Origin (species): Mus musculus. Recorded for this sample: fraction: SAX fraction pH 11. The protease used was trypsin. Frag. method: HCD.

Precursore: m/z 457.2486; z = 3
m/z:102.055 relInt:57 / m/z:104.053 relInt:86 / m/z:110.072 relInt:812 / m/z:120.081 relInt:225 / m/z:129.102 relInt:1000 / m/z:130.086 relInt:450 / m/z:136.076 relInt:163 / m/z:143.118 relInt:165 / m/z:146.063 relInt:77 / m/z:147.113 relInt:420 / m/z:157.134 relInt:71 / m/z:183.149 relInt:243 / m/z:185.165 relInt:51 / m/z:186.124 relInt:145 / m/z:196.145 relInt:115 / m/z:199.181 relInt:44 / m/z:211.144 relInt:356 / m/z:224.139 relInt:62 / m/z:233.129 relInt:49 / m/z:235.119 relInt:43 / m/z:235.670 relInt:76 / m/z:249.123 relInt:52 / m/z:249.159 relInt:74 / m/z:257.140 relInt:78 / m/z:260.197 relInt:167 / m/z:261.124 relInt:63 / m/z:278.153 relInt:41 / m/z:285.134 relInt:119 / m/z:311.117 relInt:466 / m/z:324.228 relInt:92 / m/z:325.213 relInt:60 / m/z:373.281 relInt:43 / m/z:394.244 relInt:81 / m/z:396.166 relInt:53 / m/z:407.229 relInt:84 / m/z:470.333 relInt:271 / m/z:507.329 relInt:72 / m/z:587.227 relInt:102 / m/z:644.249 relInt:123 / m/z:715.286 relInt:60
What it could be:
  [Acetyl]-MHFEGAGKPLIK: near certain, 99%
PTMs: acetylation on the N-terminus
Chemical formula: C63H100N16O16S
Theoretical neutral mass: 1368.7224 Da
Error: +1.2 ppm
Intensity explained: 80%
Bond coverage: 8 of 11
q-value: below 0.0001
Protein: Makorin, ring finger protein 2, opposite strand (Mkrn2os, D3Z393)
Position in protein: 1-12
Residues whose order the peaks leave open: M1-H2, F3-E4, G7-K8
Interpreted peaks: 129.102 = y1-H2O, 110.072 = H immonium, 311.117 = b2, 130.086 = y1-NH3, 147.113 = y1, 211.144 = internal-PL, 470.333 = y4, 183.149 = internal-PL-CO, 120.081 = F immonium, 260.197 = y2, 186.124 = internal-GK, 644.249 = b5, 285.134 = internal-HF, 587.227 = b4, 324.228 = internal-PLI, 104.053 = M immonium, 257.140 = internal-HF-CO, 146.063 = a1, 235.670 = y4++, 715.286 = b6, 102.055 = E immonium, 373.281 = y3